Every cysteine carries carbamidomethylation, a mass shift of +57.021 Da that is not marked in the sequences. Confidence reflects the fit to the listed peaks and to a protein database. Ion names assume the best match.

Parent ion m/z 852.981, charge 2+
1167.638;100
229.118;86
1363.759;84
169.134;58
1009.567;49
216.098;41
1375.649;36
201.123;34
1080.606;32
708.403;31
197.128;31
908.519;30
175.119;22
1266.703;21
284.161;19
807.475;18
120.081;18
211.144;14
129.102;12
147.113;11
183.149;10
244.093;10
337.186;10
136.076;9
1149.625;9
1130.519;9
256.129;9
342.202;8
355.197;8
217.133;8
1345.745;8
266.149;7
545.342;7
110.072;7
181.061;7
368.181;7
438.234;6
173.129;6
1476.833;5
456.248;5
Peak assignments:
175.119: y1
545.342: y5
708.403: y6
807.475: y7
908.519: y8
1009.567: y9
1080.606: y10
1167.638: y11
1266.703: y12
1363.759: y13
1476.833: y14
229.118: b2
342.202: b3
1149.625: y11-H2O
1345.745: y13-H2O
201.123: a2
169.134: internal PV-CO
183.149: internal LP-CO
197.128: internal PV
211.144: internal LP
266.149: internal PVS-H2O
284.161: internal PVS
355.197: internal PVSA
456.248: internal PVSAT
136.076: imm Y
First choice: VELPVSATTVYSAVLR
Probability: 0.99
Lower-ranked matches: none found
Intensity explained: 78%
Cleavages seen: 11 of 15
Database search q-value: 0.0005
Neutral mass: 1703.947 Da
Residues whose order the peaks leave open: V1-E2, S12-L15

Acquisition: Organisms in this study: Spodoptera frugiperda and Trichoplusia ni. Sample details: strain: Sf21; material: cells; extract: tryptic peptides, high pH reversed-phase prefractionated; method: MaxQuant Andromeda peak list, HCD FTMS. Peptides were produced with trypsin as the protease. The software merged each recognised isotope cluster into one peak at charge 1.